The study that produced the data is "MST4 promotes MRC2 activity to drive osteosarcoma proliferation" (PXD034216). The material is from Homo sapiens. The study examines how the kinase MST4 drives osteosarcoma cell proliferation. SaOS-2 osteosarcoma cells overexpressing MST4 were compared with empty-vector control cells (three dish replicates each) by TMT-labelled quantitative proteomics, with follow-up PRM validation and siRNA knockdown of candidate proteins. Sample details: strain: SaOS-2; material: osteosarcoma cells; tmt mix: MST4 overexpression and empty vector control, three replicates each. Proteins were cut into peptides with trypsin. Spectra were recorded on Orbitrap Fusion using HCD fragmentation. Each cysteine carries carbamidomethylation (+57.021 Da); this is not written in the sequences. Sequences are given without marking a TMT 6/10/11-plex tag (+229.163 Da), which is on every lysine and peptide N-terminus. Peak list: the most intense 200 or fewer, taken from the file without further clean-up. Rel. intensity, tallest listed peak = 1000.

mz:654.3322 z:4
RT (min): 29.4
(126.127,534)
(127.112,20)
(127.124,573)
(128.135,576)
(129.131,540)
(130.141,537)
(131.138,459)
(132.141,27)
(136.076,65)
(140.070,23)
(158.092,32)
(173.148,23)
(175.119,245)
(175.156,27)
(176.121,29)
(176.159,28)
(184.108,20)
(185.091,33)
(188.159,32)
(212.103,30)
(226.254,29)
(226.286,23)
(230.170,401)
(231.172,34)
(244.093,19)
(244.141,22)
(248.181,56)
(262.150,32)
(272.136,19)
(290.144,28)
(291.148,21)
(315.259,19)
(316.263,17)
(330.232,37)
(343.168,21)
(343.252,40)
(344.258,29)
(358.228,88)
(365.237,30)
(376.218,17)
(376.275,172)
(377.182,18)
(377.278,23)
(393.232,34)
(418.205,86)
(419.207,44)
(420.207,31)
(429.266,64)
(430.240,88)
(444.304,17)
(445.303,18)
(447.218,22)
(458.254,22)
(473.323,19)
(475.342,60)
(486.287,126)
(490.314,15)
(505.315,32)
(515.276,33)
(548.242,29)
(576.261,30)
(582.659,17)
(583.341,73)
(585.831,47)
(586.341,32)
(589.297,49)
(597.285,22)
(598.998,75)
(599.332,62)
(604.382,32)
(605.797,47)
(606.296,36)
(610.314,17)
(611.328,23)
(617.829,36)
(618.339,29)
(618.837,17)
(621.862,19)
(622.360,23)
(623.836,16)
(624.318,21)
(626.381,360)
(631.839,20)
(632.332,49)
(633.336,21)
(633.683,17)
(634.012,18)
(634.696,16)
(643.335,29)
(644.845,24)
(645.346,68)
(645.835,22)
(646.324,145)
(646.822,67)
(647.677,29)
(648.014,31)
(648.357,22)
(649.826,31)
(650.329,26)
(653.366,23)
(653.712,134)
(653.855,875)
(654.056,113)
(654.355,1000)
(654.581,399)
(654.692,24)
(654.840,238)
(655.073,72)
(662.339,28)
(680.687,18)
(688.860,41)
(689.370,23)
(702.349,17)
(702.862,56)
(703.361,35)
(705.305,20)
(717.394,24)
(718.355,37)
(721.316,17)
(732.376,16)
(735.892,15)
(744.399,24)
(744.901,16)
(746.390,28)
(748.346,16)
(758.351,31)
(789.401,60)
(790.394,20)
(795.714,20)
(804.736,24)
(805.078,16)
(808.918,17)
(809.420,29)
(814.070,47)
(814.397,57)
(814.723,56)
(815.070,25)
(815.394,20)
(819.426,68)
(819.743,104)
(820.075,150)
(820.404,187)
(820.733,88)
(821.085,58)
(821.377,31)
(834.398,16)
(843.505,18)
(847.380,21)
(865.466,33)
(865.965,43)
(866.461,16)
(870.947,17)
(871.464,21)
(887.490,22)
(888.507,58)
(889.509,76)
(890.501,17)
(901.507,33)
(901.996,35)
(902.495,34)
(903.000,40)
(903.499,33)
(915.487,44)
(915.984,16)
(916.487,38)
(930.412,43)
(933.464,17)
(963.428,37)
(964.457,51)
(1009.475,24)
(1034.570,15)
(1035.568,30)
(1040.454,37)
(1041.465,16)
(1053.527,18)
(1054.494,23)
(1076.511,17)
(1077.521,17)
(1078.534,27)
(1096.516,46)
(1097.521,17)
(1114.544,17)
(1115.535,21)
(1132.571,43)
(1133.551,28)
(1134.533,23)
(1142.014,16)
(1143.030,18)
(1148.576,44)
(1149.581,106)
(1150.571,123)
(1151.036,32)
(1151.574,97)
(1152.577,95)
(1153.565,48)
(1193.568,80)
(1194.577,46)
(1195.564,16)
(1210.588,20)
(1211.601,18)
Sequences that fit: {"GCEEDKNLPSGYGYRPASR": 0.99}
Molecular formula: C106[13C]8H178N30[15N]2O36S | Monoisotopic mass: 2613.3011 Da | Mass error: -0.5 ppm | Intensity explained: 39% | Backbone bonds with an ion: 12 of 18 | Observed mass: 2613.300 Da | Order not fixed by the main ion series: G1-C2, P9-G13, P16-A17
Fragment ions:
m/z 175.119: y1
m/z 262.150: y2
m/z 430.240: y4
m/z 586.341: y5
m/z 1210.588: y11
m/z 605.797: y11(2+)
m/z 662.339: y12(2+)
m/z 598.998: y14(3+)
m/z 447.218: b2
m/z 576.261: b3
m/z 705.305: b4
m/z 589.297: b6(2+)
m/z 646.324: b7(2+)
m/z 702.862: b8(2+)
m/z 933.464: b13(2+)
m/z 814.070: b18(3+)
m/z 158.092: y1-17
m/z 244.141: y2-18
m/z 732.376: y6-17
m/z 789.401: y7-17
m/z 1009.475: y9-17
m/z 1096.516: y10-17
m/z 1193.568: y11-17
m/z 597.285: y11-17(2+)
m/z 1132.571: b16-18(2+)
m/z 649.826: precursor-18(4+)
m/z 136.076: Y immonium
m/z 230.170: intact tag
m/z 126.127: tag reporter
m/z 127.124: tag reporter
m/z 128.135: tag reporter
m/z 129.131: tag reporter
m/z 130.141: tag reporter
m/z 131.138: tag reporter
m/z 132.141: tag reporter isotope
m/z 176.121: y1 isotope
m/z 231.172: intact tag isotope
m/z 599.332: y14(3+) isotope
m/z 606.296: y11(2+) isotope
m/z 646.822: b7(2+) isotope
m/z 703.361: b8(2+) isotope
m/z 814.397: b18(3+) isotope
m/z 1097.521: y10-17 isotope
m/z 1194.577: y11-17 isotope
m/z 1211.601: y11 isotope